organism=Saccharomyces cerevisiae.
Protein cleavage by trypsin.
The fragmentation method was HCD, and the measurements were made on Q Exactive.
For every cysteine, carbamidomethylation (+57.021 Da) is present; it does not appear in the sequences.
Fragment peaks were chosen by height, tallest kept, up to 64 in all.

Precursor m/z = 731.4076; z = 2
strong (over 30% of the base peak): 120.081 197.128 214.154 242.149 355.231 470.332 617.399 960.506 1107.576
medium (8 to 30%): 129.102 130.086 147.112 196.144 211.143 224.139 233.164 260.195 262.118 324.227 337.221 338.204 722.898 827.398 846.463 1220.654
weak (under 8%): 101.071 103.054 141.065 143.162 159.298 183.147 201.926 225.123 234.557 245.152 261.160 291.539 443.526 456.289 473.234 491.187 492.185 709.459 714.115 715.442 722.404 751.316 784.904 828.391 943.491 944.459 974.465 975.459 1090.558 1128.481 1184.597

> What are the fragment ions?
y1 +K at 147.112, y2 +L at 260.195, y4 +PL at 470.332, y5 +F at 617.399, y7 +ND at 846.463, y8 +N at 960.506, y9 +F at 1107.576, y10 +L at 1220.654, b2 +QL at 242.149, b3 +L at 355.231, y1-H2O at 129.102, y1-NH3 at 130.086, y8-NH3 at 943.491, y9-NH3 at 1090.558, b2-H2O at 224.139, b2-NH3 at 225.123, b3-H2O at 337.221, b3-NH3 at 338.204, b7-H2O at 827.398, b7-NH3 at 828.391, b8-H2O at 974.465, b8-NH3 at 975.459, b10-H2O at 1184.597, a1 at 101.071, a2 at 214.154, p-H2O²⁺ at 722.404, p-NH3²⁺ at 722.898, int(PL-CO) at 183.147, int(PL) at 211.143, int(LF-CO) at 233.164, int(LF) at 261.160, int(FN) at 262.118, int(PLL) at 324.227, int(DFPL) at 473.234, int(FNND) at 491.187, imm. F at 120.081

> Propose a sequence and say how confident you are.
- QLLFNNDFPLLK (99%)

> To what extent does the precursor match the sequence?
Expected m/z 731.4087; deviation -1.4 ppm.